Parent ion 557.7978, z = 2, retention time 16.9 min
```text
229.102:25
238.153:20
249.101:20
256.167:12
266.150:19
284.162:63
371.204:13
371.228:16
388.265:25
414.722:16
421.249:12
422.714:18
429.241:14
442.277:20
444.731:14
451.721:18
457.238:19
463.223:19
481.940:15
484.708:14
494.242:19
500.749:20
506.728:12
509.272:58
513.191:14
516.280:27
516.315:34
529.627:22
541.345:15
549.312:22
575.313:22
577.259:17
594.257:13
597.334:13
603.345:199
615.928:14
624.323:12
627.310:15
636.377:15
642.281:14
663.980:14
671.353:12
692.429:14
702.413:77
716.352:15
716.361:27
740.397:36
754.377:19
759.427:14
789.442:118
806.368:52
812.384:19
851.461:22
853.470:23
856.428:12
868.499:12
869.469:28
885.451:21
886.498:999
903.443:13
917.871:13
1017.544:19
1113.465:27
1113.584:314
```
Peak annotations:
b2: 229.102
PSV-H2O internal: 266.150
PSV internal: 284.162
y3-NH3: 371.228
b5-H2O: 494.242
y10++: 509.272
y5: 516.315
y6: 603.345
y7: 702.413
y8: 789.442
y9-H2O: 868.499
y9-NH3: 869.469
y9: 886.498
y10: 1017.544
Best match: PMPSVSGAQIK 99%
Monoisotopic mass: 1113.5852 Da
Error: -3.7 ppm
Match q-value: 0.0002
From protein: Beta-hexosaminidase Amuc_2136 (Amuc_2136, B2UPR7)
Residues: 42-52
Organism: Akkermansia muciniphila
Precursor neutral mass: 1113.581 Da
Peptide ends: one end was not made by the enzyme

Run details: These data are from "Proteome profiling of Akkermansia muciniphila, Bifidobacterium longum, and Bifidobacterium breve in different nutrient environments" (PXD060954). Taxonomy: Akkermansia muciniphila ATCC BAA-835. Cell pellets lysed in 8 M urea, reduced, FASP alkylation and trypsin digestion, C18 ZipTip desalting; nanoElute C18 (25 cm Aurora) separation on a timsTOF Pro in positive DDA-PASEF mode; spectral counting (NSAF) quantification. Recorded for this sample: strain: ATCC BAA-835; treatment: monoculture; medium: BHI base medium; material: cell pellet; time: 24 h. Digestion enzyme: trypsin. Acquisition instrument: timsTOF Pro.